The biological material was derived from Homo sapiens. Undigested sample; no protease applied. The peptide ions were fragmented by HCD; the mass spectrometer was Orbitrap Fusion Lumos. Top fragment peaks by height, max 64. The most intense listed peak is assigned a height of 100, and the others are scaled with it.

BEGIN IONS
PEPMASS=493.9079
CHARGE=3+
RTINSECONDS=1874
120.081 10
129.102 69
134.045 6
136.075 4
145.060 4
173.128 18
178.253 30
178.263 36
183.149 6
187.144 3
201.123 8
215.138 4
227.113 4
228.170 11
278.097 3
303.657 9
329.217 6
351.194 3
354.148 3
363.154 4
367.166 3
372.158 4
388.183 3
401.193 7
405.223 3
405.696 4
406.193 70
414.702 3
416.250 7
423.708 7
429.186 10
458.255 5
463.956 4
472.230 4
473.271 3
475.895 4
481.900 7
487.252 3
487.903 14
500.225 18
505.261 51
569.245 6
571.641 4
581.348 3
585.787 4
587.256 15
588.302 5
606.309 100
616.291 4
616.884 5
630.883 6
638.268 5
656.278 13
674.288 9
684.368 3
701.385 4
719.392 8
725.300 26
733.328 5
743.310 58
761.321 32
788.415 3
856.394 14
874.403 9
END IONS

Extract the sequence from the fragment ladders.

Neutral precursor mass: 1478.702 Da, from m/z 493.9079 at charge 3+.

y ions read from the C-terminal end; the starting point is water plus a proton (19.018):
y1 134.045: +115.027 = D
y3 278.097: +144.052 = a gap, perhaps G + S
y4 406.193: +128.096 = K
y5 505.261: +99.068 = V
y6 606.309: +101.048 = T
y7 719.392: +113.083 = L/I
Step from the final y ion to the whole peptide (MH+): 760.32 = an unresolved gap

The b series is read from the N-terminus and starts from a proton (1.007):
b2 145.060: +144.053 = a gap, perhaps G + S
b4 429.186: +284.126 = a gap, perhaps F + H
b5 500.225: +71.039 = A
b6 587.256: +87.031 = S
b7 674.288: +87.032 = S
b8 761.321: +87.033 = S
b9 874.403: +113.082 = L/I

What the steps support is {144.053}{284.126}ASSSLTVK{144.052}D; they leave the rest open. Any L could be I.

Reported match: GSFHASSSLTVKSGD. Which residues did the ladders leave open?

Gap 144.053 -> GS (144.053)
Gap 284.126 -> FH (284.127)
Gap 144.052 -> SG (144.053)
The peptide's calculated mass is 1478.700 Da.

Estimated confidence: 99%
Fragment annotation:
134.045 y1
278.097 y3
406.193 y4
505.261 y5
606.309 y6
303.657 y6^2+
719.392 y7
145.060 b2
429.186 b4
500.225 b5
587.256 b6
674.288 b7
761.321 b8
874.403 b9
388.183 y4-H2O
487.252 y5-H2O
588.302 y6-H2O
701.385 y7-H2O
351.194 y7-H2O^2+
788.415 y8-H2O
585.787 y12-H2O^2+
569.245 b6-H2O
656.278 b7-H2O
743.310 b8-H2O
372.158 b8-H2O^2+
856.394 b9-H2O
401.193 a4
472.230 a5
733.328 a8
487.903 parent-H2O^3+
173.128 int(SL-CO)
187.144 int(LT-CO)
201.123 int(SL)
215.138 int(LT)
228.170 int(VK)
329.217 int(TVK)
416.250 int(TVKS)
120.081 immonium F